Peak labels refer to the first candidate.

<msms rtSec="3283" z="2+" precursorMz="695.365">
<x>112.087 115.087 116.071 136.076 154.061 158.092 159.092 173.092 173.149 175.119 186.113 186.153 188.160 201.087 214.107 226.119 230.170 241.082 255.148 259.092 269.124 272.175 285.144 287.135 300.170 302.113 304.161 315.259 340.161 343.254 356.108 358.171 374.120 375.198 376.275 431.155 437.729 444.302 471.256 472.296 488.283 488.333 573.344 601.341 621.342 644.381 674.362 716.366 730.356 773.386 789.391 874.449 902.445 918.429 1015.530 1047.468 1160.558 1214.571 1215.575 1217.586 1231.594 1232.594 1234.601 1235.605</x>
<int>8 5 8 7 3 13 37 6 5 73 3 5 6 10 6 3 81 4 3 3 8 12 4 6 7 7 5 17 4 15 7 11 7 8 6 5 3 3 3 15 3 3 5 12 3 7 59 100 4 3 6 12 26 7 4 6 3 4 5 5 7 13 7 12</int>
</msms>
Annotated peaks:
- immonium R-NH3, 112.087
- y1-NH3, 158.092
- immonium W, 159.092
- int(AE-CO), 173.092
- y1, 175.119
- int(AE), 201.087
- intact tag, 230.170
- int(EE-H2O), 241.082
- int(EE), 259.092
- int(WI-CO), 272.175
- y2-NH3, 287.135
- int(WI), 300.170
- int(DW), 302.113
- y2, 304.161
- a1, 315.259
- b1, 343.254
- int(EED-H2O), 356.108
- y3-NH3, 358.171
- int(EED), 374.120
- y3, 375.198
- int(EDW), 431.155
- a2, 444.302
- y4-NH3, 471.256
- b2, 472.296
- y4, 488.283
- a3, 573.344
- b3, 601.341
- y5, 674.362
- b4, 716.366
- y6, 789.391
- a5, 874.449
- b5, 902.445
- y7, 918.429
- b6, 1015.530
- y8, 1047.468
Assignment: [+229.1629]-LEEDWIAER (almost certain, 99%)
Modified residues: a TMT 6/10/11-plex tag on the N-terminus; Theoretical neutral mass: 1388.7139 Da; Source protein: Uncharacterized protein (KIW84_044937, A0A9D4XHP6); Taxon: Pisum sativum; Precursor neutral mass: 1388.715 Da

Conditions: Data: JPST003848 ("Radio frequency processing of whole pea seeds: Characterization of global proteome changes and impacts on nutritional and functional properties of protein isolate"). This one is from Lathyrus oleraceus subsp. oleraceus. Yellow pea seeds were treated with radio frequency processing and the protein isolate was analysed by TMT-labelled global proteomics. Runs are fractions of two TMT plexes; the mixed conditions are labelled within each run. Conditions of this sample: material: seed protein isolate. Digestion was done with trypsin. The mass spectrometer used was Q Exactive, with HCD as the fragmentation method.